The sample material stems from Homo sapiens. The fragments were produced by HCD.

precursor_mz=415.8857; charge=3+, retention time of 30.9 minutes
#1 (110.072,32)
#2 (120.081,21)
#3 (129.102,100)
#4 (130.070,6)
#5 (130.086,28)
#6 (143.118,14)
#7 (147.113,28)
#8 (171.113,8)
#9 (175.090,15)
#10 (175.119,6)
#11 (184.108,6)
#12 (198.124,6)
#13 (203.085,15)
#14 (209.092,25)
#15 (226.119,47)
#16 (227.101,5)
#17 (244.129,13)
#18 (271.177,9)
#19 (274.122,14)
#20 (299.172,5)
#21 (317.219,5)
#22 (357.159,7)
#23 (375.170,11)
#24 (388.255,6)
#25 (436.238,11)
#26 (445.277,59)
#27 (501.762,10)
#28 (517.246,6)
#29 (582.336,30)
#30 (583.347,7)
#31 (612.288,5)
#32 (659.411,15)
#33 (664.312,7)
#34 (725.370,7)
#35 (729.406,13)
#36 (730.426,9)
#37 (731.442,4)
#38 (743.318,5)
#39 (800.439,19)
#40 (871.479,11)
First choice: DKMAAFHGAGLK, 99%
Elemental formula: C55H88N16O15S; Error: +1.4 ppm; Matched intensity: 81%
Ions assigned: 110.072 immonium H | 120.081 immonium F | 129.102 y1-H2O | 130.086 y1-NH3 | 143.118 GL-CO internal | 147.113 y1 | 171.113 GL internal | 175.090 MA-CO internal | 203.085 MA internal | 226.119 b2-H2O | 227.101 b2-NH3 | 244.129 b2 | 274.122 MAA internal | 299.172 GAGL internal | 317.219 y3 | 357.159 b3-H2O | 375.170 b3 | 388.255 y4 | 445.277 y5 | 501.762 y10²⁺ | 517.246 b5 | 582.336 y6 | 664.312 b6 | 729.406 y7 | 800.439 y8 | 871.479 y9